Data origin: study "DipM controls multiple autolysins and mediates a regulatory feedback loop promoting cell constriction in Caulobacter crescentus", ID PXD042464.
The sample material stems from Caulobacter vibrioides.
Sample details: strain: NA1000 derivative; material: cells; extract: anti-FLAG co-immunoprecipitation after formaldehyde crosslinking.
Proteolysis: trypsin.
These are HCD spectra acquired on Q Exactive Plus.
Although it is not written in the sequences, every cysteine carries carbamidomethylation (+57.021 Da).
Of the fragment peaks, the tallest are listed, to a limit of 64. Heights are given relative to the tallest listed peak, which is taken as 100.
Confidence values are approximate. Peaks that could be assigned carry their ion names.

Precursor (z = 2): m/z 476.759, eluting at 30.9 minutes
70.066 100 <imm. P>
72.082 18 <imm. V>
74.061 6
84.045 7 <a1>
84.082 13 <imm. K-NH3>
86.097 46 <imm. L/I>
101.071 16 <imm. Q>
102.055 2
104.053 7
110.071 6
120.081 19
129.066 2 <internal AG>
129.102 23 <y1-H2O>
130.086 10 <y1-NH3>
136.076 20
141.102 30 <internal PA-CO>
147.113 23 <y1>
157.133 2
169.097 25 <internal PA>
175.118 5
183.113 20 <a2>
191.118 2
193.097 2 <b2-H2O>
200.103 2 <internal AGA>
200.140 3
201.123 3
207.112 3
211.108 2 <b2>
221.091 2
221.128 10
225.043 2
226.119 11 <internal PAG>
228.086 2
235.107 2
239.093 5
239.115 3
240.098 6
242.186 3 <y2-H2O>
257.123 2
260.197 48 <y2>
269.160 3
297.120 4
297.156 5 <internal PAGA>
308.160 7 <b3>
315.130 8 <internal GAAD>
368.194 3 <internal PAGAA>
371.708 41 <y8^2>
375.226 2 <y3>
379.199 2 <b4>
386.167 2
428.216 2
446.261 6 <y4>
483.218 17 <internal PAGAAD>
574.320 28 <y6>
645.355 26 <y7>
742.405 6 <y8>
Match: [-17.0265]-QVPAGAADLK
Chance of being right: 99%
Other candidates: none
Modified residues: cyclisation to pyroglutamate on the N-terminus; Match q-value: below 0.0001; Protein: DUF4198 domain-containing protein (CCNA_03157, A0A0H3CE32); Residues: 137-146; Measured neutral mass: 951.503 Da